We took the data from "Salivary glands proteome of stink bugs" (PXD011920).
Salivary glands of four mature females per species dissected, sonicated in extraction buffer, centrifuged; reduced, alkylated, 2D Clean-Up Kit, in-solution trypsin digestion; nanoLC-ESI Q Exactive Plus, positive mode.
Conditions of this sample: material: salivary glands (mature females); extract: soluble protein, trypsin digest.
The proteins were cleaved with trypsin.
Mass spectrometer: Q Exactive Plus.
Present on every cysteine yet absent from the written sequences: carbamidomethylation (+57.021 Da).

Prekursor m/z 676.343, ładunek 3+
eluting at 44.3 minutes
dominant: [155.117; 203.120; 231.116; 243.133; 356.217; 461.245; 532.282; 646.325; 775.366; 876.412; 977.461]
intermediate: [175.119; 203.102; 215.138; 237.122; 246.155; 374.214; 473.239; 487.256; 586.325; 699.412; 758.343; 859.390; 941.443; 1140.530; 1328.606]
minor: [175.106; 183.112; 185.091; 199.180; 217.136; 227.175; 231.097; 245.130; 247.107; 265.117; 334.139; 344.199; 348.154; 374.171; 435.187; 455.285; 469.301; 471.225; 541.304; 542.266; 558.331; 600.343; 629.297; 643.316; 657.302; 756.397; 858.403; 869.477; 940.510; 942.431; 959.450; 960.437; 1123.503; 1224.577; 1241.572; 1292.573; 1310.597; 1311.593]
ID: VMIELLSTYTTENASQAR
How sure: confident, 99%
Formula: C86H143N23O31S
Share of listed intensity explained: 87%
Bonds covered: 17 of 17
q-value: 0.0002
Explained peaks: internal TT-CO (175.11) | y1 (175.12) | internal TT-H2O (185.09) | internal LL-CO (199.18) | internal TT (203.10) | a2 (203.12) | internal IE-CO (215.14) | internal MI-CO (217.14) | internal LL (227.18) | internal TE (231.10) | b2 (231.12) | internal TY-CO (237.12) | internal IE (243.13) | internal MI (245.13) | y2 (246.16) | internal TY-H2O (247.11) | internal TY (265.12) | b3 (344.20) | internal IEL (356.22) | internal MIE (374.17) | y3 (374.21) | y4 (461.25) | internal IELL (469.30) | b4 (473.24) | internal MIEL (487.26) | y5 (532.28) | a5 (558.33) | b5 (586.33) | y6-NH3 (629.30) | y17+++ (643.32) | y6 (646.33) | b6 (699.41) | y7-NH3 (758.34) | y7 (775.37) | y8-H2O (858.40) | y8-NH3 (859.39) | b8-H2O (869.48) | y8 (876.41) | y9-H2O (959.45) | y9-NH3 (960.44) | y9 (977.46) | y10-NH3 (1123.50) | y10 (1140.53) | y11 (1241.57) | y12-H2O (1310.60) | y12 (1328.61)